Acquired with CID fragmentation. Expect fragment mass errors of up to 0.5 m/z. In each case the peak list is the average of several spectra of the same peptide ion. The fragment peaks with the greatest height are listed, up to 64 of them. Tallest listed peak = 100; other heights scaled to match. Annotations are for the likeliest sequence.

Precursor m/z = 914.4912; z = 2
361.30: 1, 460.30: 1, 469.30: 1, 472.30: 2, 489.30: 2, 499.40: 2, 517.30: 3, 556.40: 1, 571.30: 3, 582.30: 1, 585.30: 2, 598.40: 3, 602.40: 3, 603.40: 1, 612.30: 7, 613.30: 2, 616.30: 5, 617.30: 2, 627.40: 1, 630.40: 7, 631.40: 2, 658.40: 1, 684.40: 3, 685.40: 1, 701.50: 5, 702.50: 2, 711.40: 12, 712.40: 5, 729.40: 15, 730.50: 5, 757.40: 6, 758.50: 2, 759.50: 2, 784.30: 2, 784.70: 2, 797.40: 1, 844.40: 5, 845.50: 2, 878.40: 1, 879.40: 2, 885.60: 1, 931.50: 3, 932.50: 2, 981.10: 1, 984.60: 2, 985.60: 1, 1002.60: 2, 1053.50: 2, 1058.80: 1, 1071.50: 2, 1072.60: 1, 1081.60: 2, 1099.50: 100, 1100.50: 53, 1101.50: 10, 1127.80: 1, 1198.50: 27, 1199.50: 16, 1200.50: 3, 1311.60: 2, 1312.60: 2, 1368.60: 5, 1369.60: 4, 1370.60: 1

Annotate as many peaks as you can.
1099.50 y10, 1100.50 y10 isotope, 1198.50 y11, 1199.50 y11 isotope, 729.40 b8, 711.40 b8-H2O, 630.40 b7, 612.30 b7-H2O, 757.40 y6, 730.50 b8 isotope, 1368.60 y13, 701.50 a8, 844.40 y7, 1369.60 y13 isotope, 931.50 y8, 602.40 a7, 517.30 b6, 758.50 y6 isotope, 879.40 b10-H2O, 472.30 y3-H2O, 1311.60 y12, 1071.50 b12, 631.40 b7 isotope, 845.50 y7 isotope, 1312.60 y12 isotope, 932.50 y8 isotope, 1072.60 b12 isotope

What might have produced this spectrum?
LFAGAGIVPASSPLGEWR (99%)

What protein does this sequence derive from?
Isochorismate synthase EntC (entC, P0AEJ2), residues 358 to 375.

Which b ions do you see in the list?
b6, b7, b8 and b12.